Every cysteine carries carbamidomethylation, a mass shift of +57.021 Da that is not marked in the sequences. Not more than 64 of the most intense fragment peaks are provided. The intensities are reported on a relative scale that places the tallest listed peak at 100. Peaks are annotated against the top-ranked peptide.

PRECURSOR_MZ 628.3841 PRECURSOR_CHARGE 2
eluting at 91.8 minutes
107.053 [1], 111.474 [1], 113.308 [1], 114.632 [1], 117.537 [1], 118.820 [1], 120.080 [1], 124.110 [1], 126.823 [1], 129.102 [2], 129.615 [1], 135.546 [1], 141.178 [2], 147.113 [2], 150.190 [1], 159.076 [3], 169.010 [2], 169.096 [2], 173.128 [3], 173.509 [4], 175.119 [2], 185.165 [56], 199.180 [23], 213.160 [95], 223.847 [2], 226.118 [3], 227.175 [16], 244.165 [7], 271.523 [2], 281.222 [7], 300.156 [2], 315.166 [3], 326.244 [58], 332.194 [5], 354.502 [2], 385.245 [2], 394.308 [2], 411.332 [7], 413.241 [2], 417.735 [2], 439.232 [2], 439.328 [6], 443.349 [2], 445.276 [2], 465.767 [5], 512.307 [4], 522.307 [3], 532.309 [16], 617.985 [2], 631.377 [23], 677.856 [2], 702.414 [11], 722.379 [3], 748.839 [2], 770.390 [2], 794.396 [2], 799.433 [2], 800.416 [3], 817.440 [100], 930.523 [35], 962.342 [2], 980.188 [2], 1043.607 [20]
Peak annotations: 129.102 = y1-18, 147.113 = y1, 185.165 = a2, 199.180 = internal-LL-28, 213.160 = b2, 227.175 = internal-LL, 300.156 = internal-LN(+0.98)A, 315.166 = y3-17, 326.244 = b3, 332.194 = y3, 411.332 = a4, 413.241 = internal-LLN(+0.98)A, 439.328 = b4, 445.276 = y4, 465.767 = y9^2, 522.307 = y10^2, 532.309 = y5, 631.377 = y6, 702.414 = y7, 799.433 = y8-18, 800.416 = y8-17, 817.440 = y8, 930.523 = y9, 1043.607 = y10
Candidates, best first:
  LVLLN(+0.98)AVSLNAK (confident)
Mods: deamidation on N5 | Theoretical neutral mass: 1254.7547 Da | Error: -0.9 ppm | Protein's organism: Equus caballus | Precursor neutral mass: 1254.754 Da | Residues whose order the peaks leave open: L1-V2, N10-A11

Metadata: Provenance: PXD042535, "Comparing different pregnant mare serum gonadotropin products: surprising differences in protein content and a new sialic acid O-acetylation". Organism(s): Equus caballus. Recorded for this sample: material: pregnant mare serum gonadotropin product; product: company C. Digest: trypsin. Mass spectrometer: Q Exactive.